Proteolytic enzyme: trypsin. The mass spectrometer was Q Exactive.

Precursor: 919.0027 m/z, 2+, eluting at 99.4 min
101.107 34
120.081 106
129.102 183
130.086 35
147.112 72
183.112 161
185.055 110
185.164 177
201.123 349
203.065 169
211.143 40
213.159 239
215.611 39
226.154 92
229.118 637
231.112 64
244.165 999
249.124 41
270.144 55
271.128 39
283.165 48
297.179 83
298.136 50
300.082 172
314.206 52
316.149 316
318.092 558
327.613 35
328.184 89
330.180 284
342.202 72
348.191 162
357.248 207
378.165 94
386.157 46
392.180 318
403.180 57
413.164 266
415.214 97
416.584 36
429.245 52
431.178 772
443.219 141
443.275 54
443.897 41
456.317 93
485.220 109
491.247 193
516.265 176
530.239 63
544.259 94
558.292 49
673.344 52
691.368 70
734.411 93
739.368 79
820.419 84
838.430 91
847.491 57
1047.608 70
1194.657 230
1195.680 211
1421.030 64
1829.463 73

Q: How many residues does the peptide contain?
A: 16 residues in total.

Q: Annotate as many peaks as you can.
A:
- 101.107: immonium K
- 120.081: immonium F
- 129.102: y(1)-H2O
- 130.086: y(1)-NH3
- 147.112: y(1)
- 185.055: DS-H2O internal
- 185.164: LV-CO internal
- 201.123: a(2)
- 203.065: DS internal
- 211.143: LP internal
- 213.159: LV internal
- 226.154: y(2)-H2O
- 229.118: b(2)
- 231.112: FT-H2O internal
- 244.165: y(2)
- 249.124: FT internal
- 298.136: b(3)-H2O
- 300.082: DSD-H2O internal
- 314.206: TVL internal
- 316.149: b(3)
- 318.092: DSD internal
- 328.184: DLV internal
- 330.180: VFT-H2O internal
- 348.191: VFT internal
- 357.248: y(3)
- 378.165: YDV internal
- 392.180: LYD internal
- 403.180: a(4)
- 413.164: b(4)-H2O
- 415.214: SDLV internal
- 431.178: b(4)
- 456.317: y(4)
- 491.247: VLYD internal
- 516.265: a(5)
- 544.259: b(5)
- 734.411: y(6)
- 847.491: y(7)
- 1047.608: y(9)

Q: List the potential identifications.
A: LDSDLVFTVLYDVLPK
Confidence: confident, 99%
Other possibilities: none

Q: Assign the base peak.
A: m/z 244.165 is labelled y(2), which refers to the last 2 residues (PK), charge 1+.